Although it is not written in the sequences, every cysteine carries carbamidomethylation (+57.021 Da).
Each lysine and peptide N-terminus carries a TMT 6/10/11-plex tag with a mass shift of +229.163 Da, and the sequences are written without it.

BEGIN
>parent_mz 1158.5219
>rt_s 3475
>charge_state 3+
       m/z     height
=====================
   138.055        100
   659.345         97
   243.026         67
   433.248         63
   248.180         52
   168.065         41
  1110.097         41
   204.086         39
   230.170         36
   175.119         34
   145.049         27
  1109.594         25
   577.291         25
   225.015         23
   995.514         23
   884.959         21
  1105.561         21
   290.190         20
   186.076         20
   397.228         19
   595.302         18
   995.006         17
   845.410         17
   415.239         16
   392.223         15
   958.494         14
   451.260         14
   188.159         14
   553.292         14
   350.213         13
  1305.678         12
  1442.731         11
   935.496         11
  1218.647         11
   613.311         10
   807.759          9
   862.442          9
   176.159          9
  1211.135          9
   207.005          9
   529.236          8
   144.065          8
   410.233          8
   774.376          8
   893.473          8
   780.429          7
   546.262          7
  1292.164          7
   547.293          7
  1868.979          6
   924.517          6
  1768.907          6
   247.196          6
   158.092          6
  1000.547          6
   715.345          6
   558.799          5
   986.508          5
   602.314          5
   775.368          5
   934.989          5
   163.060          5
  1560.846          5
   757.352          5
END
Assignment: NHSIFLADINQER, glycosylated (about 1687 Da of glycan, composition uncertain), taking the precursor as the M+1 isotope peak - 0.90
Ions assigned:
mz,ion
175.12,y1
546.26,y4
659.35,y5
774.38,y6
845.41,y7
958.49,y8
1105.56,y9
1218.65,y10
1305.68,y11
1442.73,y12
158.09,y1-NH3
529.24,y4-NH3
757.35,y6-NH3
924.52,b6-NH3
1109.59,b8-H2O
138.06,ox HexNAc fragment
144.07,ox HexNAc fragment
168.07,ox HexNAc-2H2O
186.08,ox HexNAc-H2O
204.09,ox HexNAc
893.47,Y0²⁺
995.01,Y1²⁺
230.17,intact tag
995.51,Y1²⁺ M+1

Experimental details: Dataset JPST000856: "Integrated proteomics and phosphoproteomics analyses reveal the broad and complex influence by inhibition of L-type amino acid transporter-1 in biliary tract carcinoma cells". Taxonomy: Homo sapiens. Recorded for this sample: strain: KKU-213; material: biliary tract cancer cells; extract: IMAC phosphopeptide enrichment. Peptides were generated by digestion with trypsin. Spectra were acquired on Q Exactive.